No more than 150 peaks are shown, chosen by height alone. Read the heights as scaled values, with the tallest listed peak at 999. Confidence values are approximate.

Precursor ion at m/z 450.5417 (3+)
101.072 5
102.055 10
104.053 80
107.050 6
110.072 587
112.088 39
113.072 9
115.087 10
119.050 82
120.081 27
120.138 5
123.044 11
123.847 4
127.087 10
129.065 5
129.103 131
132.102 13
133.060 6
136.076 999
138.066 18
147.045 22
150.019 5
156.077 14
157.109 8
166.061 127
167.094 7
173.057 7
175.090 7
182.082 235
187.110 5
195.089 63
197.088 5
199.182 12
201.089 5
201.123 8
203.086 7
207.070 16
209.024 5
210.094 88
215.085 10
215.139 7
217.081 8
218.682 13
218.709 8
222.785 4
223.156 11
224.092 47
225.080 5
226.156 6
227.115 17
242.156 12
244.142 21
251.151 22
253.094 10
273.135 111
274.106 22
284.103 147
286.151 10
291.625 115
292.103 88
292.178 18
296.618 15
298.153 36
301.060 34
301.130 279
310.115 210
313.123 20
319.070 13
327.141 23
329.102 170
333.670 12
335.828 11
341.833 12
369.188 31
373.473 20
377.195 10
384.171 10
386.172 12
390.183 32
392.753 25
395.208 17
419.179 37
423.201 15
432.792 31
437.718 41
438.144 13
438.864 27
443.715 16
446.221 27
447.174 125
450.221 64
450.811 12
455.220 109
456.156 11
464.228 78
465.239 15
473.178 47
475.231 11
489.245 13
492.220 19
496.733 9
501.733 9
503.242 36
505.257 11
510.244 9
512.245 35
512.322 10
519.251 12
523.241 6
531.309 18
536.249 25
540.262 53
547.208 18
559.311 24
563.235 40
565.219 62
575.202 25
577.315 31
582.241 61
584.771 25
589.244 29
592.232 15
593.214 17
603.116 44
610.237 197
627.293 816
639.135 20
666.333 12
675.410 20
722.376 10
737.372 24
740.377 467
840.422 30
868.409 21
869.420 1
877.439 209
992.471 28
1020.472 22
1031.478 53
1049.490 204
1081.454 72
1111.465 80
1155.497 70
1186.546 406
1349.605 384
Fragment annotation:
y1 +Y: 182.082
y2 +M: 313.123
y4 +RA: 540.262
y5 +S: 627.293
y6 +L: 740.377
y7 +H: 877.439
y8 +D: 992.471
y8^2: 496.733
y9 +G: 1049.490
y10 +H: 1186.546
b2 +YH: 301.130
b4 +GD: 473.178
b5 +H: 610.237
b9^2: 519.251
b10^2 +M: 584.771
y4-17: 523.241
y6-18: 722.376
y9-18: 1031.478
b5-18: 592.232
b5-18^2: 296.618
b9-17: 1020.472
b9-18^2: 510.244
a2: 273.135
a5: 582.241
precursor: 1349.605
int(HG-28): 167.094
int(GD): 173.057
int(AM-28): 175.090
int(HG): 195.089
int(LS): 201.123
int(AM): 203.086
int(HL-28): 223.156
int(SR): 244.142
int(HL): 251.151
int(DH): 253.094
int(HGD): 310.115
int(GDHL): 423.201
int(SRAM): 446.221
int(HGDH): 447.174
imm. M: 104.053
imm. H: 110.072
imm. R-17: 112.088
imm. Y: 136.076
Best hit: YHGDHLSRAMY
ID confidence: 99%
Lower-ranked matches: n/a
Modifications: none; Molecular formula: C59H84N18O17S; Monoisotopic mass: 1348.5983 Da; Precursor mass error: +3.7 ppm; Matched intensity: 67%; Backbone bonds with an ion: 9 of 10; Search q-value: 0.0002; Source protein: Double-stranded RNA-specific editase 1 (ADARB1, P78563); Residues: 591-601; Organism: Homo sapiens; Measured neutral mass: 1348.603 Da

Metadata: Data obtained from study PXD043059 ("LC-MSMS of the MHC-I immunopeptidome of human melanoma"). The sample material stems from Homo sapiens. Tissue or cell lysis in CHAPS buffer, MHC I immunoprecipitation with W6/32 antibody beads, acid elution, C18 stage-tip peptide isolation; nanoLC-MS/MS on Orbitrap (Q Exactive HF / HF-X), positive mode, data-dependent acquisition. Recorded for this sample: extract: MHC class I immunoprecipitated peptides. Which protease was used? None; the peptides were measured undigested.